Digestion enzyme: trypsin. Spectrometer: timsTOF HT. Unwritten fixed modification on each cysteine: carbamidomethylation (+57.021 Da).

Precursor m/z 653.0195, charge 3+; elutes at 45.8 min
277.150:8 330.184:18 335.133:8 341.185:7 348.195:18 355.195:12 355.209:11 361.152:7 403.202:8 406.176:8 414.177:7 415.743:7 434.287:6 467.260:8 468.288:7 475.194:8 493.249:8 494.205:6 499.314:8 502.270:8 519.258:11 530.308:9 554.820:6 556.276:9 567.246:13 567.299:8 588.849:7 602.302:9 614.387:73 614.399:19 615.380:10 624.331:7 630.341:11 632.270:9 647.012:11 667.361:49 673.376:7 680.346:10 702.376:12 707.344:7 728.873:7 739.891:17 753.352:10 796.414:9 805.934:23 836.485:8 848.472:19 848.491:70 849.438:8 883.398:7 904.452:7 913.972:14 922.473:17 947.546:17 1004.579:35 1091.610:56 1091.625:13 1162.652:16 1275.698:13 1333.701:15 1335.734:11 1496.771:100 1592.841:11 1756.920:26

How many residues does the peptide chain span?
Its length is 18 residues.

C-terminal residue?
K, lysine.

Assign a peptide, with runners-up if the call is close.
1) LSFIYGNASGVSFPEKLK [99%]

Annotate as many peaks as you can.
y5 614.387 | y7 +SF 848.491 | y8 +V 947.546 | y9 +G 1004.579 | y10 +S 1091.610 | y11 +A 1162.652 | y13 +GN 1333.701 | y13^2 667.361 | y14 +Y 1496.771 | y16 +FI 1756.920 | y17^2 +S 922.473 | b3 +LSF 348.195 | b5 +IY 624.331 | b16^2 849.438 | y4-H2O 499.314 | y7-H2O^2 415.743 | y12-NH3^2 630.341 | y14-H2O^2 739.891 | y15-NH3 1592.841 | y15-H2O^2 796.414 | y17-NH3^2 913.972 | b3-H2O 330.184 | precursor-H2O^3 647.012 | internal YGN 335.133 | internal PEK 355.195 | internal YGNA 406.176 | internal FPEK 502.270